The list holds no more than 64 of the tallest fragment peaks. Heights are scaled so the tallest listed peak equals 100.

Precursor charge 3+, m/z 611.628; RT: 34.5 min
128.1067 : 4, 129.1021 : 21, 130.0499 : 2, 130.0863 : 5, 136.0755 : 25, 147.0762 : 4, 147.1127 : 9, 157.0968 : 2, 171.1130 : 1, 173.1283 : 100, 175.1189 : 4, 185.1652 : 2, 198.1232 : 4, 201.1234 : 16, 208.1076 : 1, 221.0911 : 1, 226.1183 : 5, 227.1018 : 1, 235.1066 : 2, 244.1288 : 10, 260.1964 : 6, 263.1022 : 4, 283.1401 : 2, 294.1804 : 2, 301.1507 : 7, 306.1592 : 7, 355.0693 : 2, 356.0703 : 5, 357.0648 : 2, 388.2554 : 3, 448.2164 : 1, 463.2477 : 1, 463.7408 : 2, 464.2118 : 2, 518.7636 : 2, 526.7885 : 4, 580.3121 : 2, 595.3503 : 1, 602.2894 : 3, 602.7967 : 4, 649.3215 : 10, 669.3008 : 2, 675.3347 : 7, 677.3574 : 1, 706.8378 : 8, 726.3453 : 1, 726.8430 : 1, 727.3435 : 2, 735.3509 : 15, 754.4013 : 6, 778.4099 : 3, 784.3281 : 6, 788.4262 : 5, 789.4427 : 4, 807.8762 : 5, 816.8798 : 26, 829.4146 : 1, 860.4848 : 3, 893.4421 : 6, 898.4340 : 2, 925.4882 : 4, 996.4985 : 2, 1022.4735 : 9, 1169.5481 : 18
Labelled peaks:
| m/z | ion |
|---|---|
| 147.1127 | y1 |
| 260.1964 | y2 |
| 388.2554 | y3 |
| 778.4099 | y6 |
| 893.4421 | y7 |
| 1022.4735 | y8 |
| 1169.5481 | y9 |
| 649.3215 | y10(2+) |
| 706.8378 | y11(2+) |
| 735.3509 | y12(2+) |
| 816.8798 | y13(2+) |
| 201.1234 | b2 |
| 129.1021 | y1-H2O |
| 130.0863 | y1-NH3 |
| 726.3453 | y12-H2O(2+) |
| 807.8762 | y13-H2O(2+) |
| 173.1283 | a2 |
| 221.0911 | int(YG) |
| 244.1288 | int(N[Deamidated]K) |
| 301.1507 | int(GN[Deamidated]K) |
| 448.2164 | int(GN[Deamidated]KF) |
| 464.2118 | int(YGN[Deamidated]K) |
| 136.0755 | immonium Y |
| 726.8430 | y12-H2O(2+) 13C |
| 727.3435 | y12-H2O(2+) 13C2 |
Candidates:
* SIYGN[Deamidated]KFEDENFQLK [near certain]
Formula: C83H121N19O28 | Bond coverage: 11 of 14 | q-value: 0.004 | Organism: Nezara viridula

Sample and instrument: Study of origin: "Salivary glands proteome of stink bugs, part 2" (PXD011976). Sampled organism(s): Nezara viridula. Recorded for this sample: material: salivary glands; sex and stage: mature female; extract: soluble protein extract, trypsin digest. Protein cleavage by trypsin. The instrument in this experiment was Q Exactive Plus.